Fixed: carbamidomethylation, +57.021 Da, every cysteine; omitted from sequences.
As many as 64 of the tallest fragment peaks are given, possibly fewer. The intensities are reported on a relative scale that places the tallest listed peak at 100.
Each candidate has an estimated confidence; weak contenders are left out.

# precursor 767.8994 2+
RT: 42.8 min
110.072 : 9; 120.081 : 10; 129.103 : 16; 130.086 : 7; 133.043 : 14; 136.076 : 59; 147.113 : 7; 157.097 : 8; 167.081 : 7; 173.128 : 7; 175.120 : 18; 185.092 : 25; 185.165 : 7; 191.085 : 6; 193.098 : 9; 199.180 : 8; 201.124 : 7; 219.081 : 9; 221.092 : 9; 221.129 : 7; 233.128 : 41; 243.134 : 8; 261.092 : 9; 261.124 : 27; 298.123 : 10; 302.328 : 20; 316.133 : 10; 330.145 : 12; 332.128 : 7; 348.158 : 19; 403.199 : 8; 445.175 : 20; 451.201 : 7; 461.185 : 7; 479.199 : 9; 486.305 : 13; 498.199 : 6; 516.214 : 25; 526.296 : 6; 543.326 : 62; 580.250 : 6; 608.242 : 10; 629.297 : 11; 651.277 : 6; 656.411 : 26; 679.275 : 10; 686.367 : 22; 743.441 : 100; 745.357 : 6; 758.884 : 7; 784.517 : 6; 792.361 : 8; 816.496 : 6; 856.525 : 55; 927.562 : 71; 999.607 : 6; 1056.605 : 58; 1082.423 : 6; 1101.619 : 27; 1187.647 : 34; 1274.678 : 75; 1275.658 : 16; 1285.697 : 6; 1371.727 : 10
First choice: YPSMEAISIGPTIR (prob. 99%)
Mods: none; Chemical formula: C68H111N17O21S; Theoretical neutral mass: 1533.7861 Da; Precursor error: -1.2 ppm; Explained intensity: 79%; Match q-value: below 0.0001; Neutral mass: 1533.784 Da; Order not fixed by the main ion series: P11-I13
Ion assignments:
110.072 : 9 <n/a>; 120.081 : 10 <n/a>; 129.103 : 16 <n/a>; 130.086 : 7 <n/a>; 133.043 : 14 <n/a>; 136.076 : 59 <immonium Y>; 147.113 : 7 <n/a>; 157.097 : 8 <int PS-CO>; 167.081 : 7 <int PS-H2O>; 173.128 : 7 <int IS-CO>; 175.120 : 18 <y1>; 185.092 : 25 <int PS>; 185.165 : 7 <n/a>; 191.085 : 6 <int SM-CO>; 193.098 : 9 <n/a>; 199.180 : 8 <n/a>; 201.124 : 7 <int IS>; 219.081 : 9 <int SM>; 221.092 : 9 <n/a>; 221.129 : 7 <n/a>; 233.128 : 41 <a2>; 243.134 : 8 <n/a>; 261.092 : 9 <int ME>; 261.124 : 27 <b2>; 298.123 : 10 <int PSM-H2O>; 302.328 : 20 <n/a>; 316.133 : 10 <int PSM>; 330.145 : 12 <b3-H2O>; 332.128 : 7 <int MEA>; 348.158 : 19 <b3>; 403.199 : 8 <n/a>; 445.175 : 20 <int PSME>; 451.201 : 7 <a4>; 461.185 : 7 <b4-H2O>; 479.199 : 9 <b4>; 486.305 : 13 <y4>; 498.199 : 6 <n/a>; 516.214 : 25 <int PSMEA>; 526.296 : 6 <y5-NH3>; 543.326 : 62 <y5>; 580.250 : 6 <n/a>; 608.242 : 10 <b5>; 629.297 : 11 <int PSMEAI>; 651.277 : 6 <n/a>; 656.411 : 26 <y6>; 679.275 : 10 <b6>; 686.367 : 22 <y13²⁺>; 743.441 : 100 <y7>; 745.357 : 6 <n/a>; 758.884 : 7 <n/a>; 784.517 : 6 <n/a>; 792.361 : 8 <b7>; 816.496 : 6 <n/a>; 856.525 : 55 <y8>; 927.562 : 71 <y9>; 999.607 : 6 <n/a>; 1056.605 : 58 <y10>; 1082.423 : 6 <n/a>; 1101.619 : 27 <n/a>; 1187.647 : 34 <y11>; 1274.678 : 75 <y12>; 1275.658 : 16 <n/a>; 1285.697 : 6 <n/a>; 1371.727 : 10 <y13>

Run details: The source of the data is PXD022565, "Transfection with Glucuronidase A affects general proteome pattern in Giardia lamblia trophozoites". In terms of species, the sample is from Giardia duodenalis assemblage B. Sample conditions: strain: WBC6; material: trophozoites; genotype: wild type (untransfected); medium: modified TYI-S-33. Proteins were subjected to digestion with trypsin. Fragment spectra were generated by HCD and measured on Q Exactive HF.